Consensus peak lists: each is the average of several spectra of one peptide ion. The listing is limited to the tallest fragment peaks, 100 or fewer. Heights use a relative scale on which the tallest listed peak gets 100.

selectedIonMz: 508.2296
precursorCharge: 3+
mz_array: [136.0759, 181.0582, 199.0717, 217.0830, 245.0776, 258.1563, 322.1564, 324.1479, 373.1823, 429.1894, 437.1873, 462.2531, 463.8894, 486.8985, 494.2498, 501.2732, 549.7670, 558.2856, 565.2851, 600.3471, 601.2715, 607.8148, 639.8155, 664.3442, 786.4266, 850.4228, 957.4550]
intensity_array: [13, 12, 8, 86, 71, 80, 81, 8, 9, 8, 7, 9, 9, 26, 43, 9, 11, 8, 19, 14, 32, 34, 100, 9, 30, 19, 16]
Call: DEYQHWVKDM[Oxidation]R - confident, 99%
Calculated monoisotopic mass: 1521.6671 Da; Share of listed intensity explained: 93%; Stretches of unproven order: D1-E2, M10-R11
What each peak is:
* 322.1564 = y2
* 437.1873 = y3
* 565.2851 = y4
* 664.3442 = y5
* 850.4228 = y6
* 494.2498 = y7(2+)
* 558.2856 = y8(2+)
* 639.8155 = y9(2+)
* 245.0776 = b2
* 601.2715 = b9(2+)
* 258.1563 = y2-CH4SO
* 373.1823 = y3-CH4SO
* 600.3471 = y5-CH4SO
* 786.4266 = y6-CH4SO
* 462.2531 = y7-CH4SO(2+)
* 549.7670 = y8-NH3(2+)
* 607.8148 = y9-CH4SO(2+)
* 217.0830 = a2
* 486.8985 = precursor-CH4SO(3+)
* 324.1479 = int(HW)
* 429.1894 = int(YQH)
* 136.0759 = Y immonium

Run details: The sample was prepared from Zea mays. Fragmentation: CID.